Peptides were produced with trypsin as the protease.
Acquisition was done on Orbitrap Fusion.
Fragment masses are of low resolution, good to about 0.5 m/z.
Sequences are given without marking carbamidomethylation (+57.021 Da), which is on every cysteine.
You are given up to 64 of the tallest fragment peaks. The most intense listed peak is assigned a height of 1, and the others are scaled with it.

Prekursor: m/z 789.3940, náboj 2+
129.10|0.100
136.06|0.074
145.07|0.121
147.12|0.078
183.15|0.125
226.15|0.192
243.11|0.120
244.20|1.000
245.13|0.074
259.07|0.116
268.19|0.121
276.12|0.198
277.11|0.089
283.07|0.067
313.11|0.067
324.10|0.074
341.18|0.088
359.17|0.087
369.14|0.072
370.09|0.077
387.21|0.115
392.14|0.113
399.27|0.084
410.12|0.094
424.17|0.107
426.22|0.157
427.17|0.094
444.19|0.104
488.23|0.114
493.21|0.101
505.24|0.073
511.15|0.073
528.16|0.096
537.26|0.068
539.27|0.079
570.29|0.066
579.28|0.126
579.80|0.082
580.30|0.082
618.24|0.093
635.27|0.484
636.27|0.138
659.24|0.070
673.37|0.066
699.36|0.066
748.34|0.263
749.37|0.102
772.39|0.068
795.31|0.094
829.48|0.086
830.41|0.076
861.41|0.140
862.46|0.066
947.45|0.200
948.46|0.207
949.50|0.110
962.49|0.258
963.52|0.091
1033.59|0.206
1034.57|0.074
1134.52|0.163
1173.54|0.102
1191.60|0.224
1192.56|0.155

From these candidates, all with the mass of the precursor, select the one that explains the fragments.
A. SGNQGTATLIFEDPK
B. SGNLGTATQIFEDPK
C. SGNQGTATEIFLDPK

A, which is SGNQGTATLIFEDPK. How many b and y ions does each candidate match? 16 for A, 9 for B and 12 for C.

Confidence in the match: firm
Assigned peaks: 129.10 = y1-H2O, 145.07 = b2, 147.12 = y1, 226.15 = y2-H2O, 244.20 = y2, 259.07 = b3, 341.18 = y3-H2O, 359.17 = y3, 369.14 = b4-H2O, 370.09 = b4-NH3, 387.21 = b4, 426.22 = b5-H2O, 444.19 = b5, 488.23 = y4, 528.16 = b6-NH3, 618.24 = y5-NH3, 635.27 = y5, 636.27 = y5 13C, 699.36 = b8-H2O, 748.34 = y6, 749.37 = y6 13C, 830.41 = b9, 861.41 = y7, 862.46 = y7 13C, 962.49 = y8, 963.52 = y8 13C, 1033.59 = y9, 1034.57 = y9 13C, 1134.52 = y10, 1173.54 = y11-H2O, 1191.60 = y11, 1192.56 = y11 13C